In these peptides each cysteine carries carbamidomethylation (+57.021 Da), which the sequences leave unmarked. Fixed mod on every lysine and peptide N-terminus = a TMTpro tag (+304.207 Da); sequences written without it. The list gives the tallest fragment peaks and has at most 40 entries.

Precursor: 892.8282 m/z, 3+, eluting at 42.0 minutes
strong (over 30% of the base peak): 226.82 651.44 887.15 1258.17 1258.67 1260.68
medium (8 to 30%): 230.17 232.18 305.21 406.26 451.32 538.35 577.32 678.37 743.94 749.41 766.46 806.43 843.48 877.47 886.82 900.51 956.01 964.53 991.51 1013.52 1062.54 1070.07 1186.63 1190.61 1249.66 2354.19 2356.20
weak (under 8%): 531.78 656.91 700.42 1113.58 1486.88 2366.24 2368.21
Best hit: TGNTAGANAQSSNKDLSK
Certainty: 99%
Modified residues: only the fixed ones
Chemical formula: C93[13C]21H193N27[15N]6O39
Calculated mass: 2675.4660 Da
Error: -1.2 ppm
Explained intensity: 55%
Bonds covered: 15 of 17
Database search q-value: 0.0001
Protein: Hypothetical abductin-like protein (Bd0834, Q6MPL5)
Species: Bdellovibrio bacteriovorus
Observed mass: 2675.463 Da
Residues whose order the peaks leave open: G2-N3, N13-K14
What each peak is: 305.21 is cleaved tag, 406.26 is b1, 451.32 is y1, 538.35 is y2, 577.32 is b3, 651.44 is y3, 656.91 is y6 2+, 678.37 is b4, 700.42 is y7 2+, 743.94 is y8 2+, 749.41 is b5, 766.46 is y4, 806.43 is b6, 843.48 is y10 2+, 877.47 is b7, 886.82 is precursor-H2O 3+, 887.15 is precursor-NH3 3+, 900.51 is y11 2+, 956.01 is b14 2+, 964.53 is y13 2+, 991.51 is b8, 1013.52 is b15 2+, 1062.54 is b9, 1070.07 is b16 2+, 1113.58 is b17 2+, 1190.61 is b10, 1486.88 is y8

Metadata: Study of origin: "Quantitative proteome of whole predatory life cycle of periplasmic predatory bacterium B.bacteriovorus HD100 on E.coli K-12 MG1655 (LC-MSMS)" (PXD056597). Biological source: Bdellovibrio bacteriovorus HD100. Experimental condition: strain: HD100 and K-12 MG1655; material: cell pellet; genotype: wild type; medium: Ca/HEPES buffer. The proteins were cleaved with trypsin. Instrument = Orbitrap Fusion Lumos.